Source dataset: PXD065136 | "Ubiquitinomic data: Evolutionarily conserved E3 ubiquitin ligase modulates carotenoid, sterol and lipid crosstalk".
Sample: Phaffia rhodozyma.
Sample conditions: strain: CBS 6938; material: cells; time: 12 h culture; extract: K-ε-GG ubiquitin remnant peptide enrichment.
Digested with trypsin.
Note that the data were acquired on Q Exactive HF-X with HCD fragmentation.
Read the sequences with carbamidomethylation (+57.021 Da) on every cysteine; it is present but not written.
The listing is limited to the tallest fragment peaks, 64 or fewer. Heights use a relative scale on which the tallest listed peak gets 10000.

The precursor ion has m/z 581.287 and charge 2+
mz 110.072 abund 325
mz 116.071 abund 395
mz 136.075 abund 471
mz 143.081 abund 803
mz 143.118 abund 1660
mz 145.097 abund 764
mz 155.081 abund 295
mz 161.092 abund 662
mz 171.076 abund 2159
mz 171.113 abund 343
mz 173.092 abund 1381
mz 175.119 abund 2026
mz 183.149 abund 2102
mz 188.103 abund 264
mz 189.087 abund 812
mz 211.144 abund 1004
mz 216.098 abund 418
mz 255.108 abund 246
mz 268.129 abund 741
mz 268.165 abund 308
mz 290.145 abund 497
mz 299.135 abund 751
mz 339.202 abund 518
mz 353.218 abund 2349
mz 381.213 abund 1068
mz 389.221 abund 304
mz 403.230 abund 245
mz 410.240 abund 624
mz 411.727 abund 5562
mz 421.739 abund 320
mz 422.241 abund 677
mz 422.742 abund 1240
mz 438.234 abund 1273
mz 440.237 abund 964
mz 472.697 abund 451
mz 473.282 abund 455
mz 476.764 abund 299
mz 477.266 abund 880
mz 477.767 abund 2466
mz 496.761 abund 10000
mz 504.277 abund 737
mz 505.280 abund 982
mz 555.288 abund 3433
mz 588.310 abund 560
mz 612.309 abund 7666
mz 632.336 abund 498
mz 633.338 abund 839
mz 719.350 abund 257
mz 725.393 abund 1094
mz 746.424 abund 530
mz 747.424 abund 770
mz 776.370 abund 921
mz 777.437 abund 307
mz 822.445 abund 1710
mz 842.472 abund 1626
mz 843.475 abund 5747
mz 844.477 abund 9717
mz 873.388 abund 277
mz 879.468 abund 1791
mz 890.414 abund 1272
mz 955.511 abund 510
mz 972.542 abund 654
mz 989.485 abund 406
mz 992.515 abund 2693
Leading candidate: TAVNGMDIQGR
Match probability: 0.90
Alternative assignments: n/a
Molecular formula: C46H80N16O17S
Monoisotopic mass: 1160.5608 Da
Cleavages seen: 7 of 10
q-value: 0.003
Organism: Phaffia rhodozyma
Neutral mass: 1160.559 Da
Peptide ends: one end was not made by the enzyme
What each peak is: 145.097: a2, 155.081: b2-H2O, 173.092: b2, 175.119: y1, 473.282: y4, 588.310: y5, 719.350: y6, 776.370: y7, 873.388: y8-NH3, 890.414: y8, 989.485: y9